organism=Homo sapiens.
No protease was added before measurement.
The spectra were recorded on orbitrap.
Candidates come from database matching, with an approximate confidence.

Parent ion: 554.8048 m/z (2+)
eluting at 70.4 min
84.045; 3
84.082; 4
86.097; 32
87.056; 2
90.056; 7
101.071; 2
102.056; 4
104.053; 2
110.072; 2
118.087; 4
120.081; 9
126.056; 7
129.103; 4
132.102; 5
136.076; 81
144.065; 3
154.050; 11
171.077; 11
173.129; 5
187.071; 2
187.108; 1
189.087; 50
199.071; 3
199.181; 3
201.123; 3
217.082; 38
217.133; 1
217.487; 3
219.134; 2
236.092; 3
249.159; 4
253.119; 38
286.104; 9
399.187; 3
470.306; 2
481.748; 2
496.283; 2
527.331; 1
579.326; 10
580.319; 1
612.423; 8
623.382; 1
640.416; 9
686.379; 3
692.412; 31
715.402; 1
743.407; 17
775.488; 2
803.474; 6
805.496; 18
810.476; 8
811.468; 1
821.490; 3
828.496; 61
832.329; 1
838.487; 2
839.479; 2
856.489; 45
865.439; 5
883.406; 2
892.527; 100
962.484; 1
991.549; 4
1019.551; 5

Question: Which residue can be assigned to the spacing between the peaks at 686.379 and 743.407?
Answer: A residue mass of 57.021, that of glycine (G), matches the observed gap of 57.028.

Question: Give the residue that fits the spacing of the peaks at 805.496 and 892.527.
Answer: gap=87.031; residue=serine (S); residue mass=87.032

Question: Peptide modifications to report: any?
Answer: No modification to report.

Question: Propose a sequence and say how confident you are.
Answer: SESLLRGIYA, 99%

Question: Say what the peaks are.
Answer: 84.045 is immonium E-H2O, 86.097 is immonium L/I, 90.056 is y1, 102.056 is immonium E, 136.076 is immonium Y, 173.129 is SL-CO internal, 189.087 is a2, 199.071 is b2-H2O, 201.123 is SL internal, 217.082 is b2, 253.119 is y2, 286.104 is b3-H2O, 399.187 is b4-H2O, 470.306 is SLLR internal, 579.326 is y5, 686.379 is b6, 692.412 is y6, 743.407 is b7, 805.496 is y7, 828.496 is a8, 838.487 is b8-H2O, 856.489 is b8, 892.527 is y8, 1019.551 is b9

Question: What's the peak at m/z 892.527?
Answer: That's y8 at m/z 892.527, in other words the last 8 residues (SLLRGIYA), charge 1+.

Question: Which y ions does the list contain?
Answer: y1, y2, y5, y6, y7 and y8.